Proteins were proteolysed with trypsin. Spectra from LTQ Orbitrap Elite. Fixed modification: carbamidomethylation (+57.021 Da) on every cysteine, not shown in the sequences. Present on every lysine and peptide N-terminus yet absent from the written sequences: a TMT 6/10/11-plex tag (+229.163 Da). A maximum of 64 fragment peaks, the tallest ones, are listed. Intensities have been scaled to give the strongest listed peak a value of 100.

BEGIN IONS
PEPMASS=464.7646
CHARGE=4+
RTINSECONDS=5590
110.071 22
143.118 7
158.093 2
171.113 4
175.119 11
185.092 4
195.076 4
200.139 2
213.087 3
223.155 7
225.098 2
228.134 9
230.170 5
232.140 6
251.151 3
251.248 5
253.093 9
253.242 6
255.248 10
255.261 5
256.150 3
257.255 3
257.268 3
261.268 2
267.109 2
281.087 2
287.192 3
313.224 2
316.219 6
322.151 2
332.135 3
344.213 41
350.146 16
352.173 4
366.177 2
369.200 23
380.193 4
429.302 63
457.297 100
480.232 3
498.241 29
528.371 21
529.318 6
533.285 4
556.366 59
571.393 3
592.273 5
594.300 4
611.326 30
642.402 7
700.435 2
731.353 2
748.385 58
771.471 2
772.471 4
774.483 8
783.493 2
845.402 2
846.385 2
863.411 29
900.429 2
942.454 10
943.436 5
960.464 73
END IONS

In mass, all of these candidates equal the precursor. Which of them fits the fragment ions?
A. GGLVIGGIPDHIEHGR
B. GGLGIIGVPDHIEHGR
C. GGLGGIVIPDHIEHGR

The answer is GGLVIGGIPDHIEHGR, option A.

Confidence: confident, 99%
Fragment ions: y(1) +R at 175.119, y(2) +G at 232.140, y(3) +H at 369.200, y(4) +E at 498.241, y(5) +I at 611.326, y(6) +H at 748.385, y(7) +D at 863.411, y(8) +P at 960.464, y(11)²⁺ +GGI at 594.300, b(1) +G at 287.192, b(2) +G at 344.213, b(3) +L at 457.297, b(4) +V at 556.366, b(7) +IGG at 783.493, y(1)-NH3 at 158.093, y(3)-NH3 at 352.173, y(4)-H2O at 480.232, y(6)-NH3 at 731.353, y(7)-H2O at 845.402, y(7)-NH3 at 846.385, y(8)-H2O at 942.454, y(8)-NH3 at 943.436, a(2) at 316.219, a(3) at 429.302, a(4) at 528.371, GL-CO internal at 143.118, GL internal at 171.113, PD-CO internal at 185.092, PD internal at 213.087, HI-CO internal at 223.155, DH-CO internal at 225.098, IGG internal at 228.134, HI internal at 251.151, DH internal at 253.093, EH internal at 267.109, PDH internal at 350.146, DHI internal at 366.177, HIE internal at 380.193, PDHIE internal at 592.273, immonium H at 110.071, cleaved tag at 230.170